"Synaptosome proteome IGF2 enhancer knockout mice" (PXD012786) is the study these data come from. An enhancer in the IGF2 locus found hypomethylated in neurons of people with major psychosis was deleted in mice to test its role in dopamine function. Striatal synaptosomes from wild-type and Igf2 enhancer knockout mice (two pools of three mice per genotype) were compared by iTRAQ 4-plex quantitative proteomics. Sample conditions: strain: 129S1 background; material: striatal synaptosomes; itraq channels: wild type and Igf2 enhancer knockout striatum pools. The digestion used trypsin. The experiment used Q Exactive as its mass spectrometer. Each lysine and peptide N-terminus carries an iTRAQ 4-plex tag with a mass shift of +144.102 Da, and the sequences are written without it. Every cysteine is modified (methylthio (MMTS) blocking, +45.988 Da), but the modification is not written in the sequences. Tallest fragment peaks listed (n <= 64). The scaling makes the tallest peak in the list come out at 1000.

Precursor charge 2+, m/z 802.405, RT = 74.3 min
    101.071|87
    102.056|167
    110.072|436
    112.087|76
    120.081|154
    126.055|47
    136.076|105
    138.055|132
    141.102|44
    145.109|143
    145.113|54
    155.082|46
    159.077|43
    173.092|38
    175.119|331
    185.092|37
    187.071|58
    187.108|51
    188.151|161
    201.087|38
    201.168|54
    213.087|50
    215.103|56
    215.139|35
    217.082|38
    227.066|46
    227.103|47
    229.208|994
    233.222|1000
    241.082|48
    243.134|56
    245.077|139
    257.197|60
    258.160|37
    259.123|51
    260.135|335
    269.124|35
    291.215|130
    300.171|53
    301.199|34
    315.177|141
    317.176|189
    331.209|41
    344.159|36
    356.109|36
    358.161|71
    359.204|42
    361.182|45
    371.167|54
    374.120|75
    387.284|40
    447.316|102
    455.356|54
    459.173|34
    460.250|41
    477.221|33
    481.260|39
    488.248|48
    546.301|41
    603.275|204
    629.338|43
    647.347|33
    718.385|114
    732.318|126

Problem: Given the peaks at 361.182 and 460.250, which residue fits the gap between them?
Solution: The residue matching the gap of 99.068 is valine (V), residue mass 99.068.

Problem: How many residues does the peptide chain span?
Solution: It has 12 residues.

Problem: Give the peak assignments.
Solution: 175.12 = y1 +R; 361.18 = y3 +GE; 460.25 = y4 +V; 260.14 = b1 +D; 359.20 = b2 +V; 488.25 = b3 +E; 603.28 = b4 +D; 732.32 = b5 +E; 344.16 = y3-NH3; 331.21 = a2; 102.06 = Imm-E; 112.09 = Imm-R-NH3; 145.11 = whole tag

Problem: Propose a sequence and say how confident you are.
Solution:
* DVEDEILWVGER (prob. 0.99)

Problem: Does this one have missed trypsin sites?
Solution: Count: 0.

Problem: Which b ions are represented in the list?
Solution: b1, b2, b3, b4 and b5.

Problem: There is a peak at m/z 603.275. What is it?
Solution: The ion observed at m/z 603.275 is b4. It represents the first 4 residues (DVED), charge 1+.

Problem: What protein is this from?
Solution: Spectrin beta chain, non-erythrocytic 1 (Sptbn1, Q62261), residues 1493 to 1504.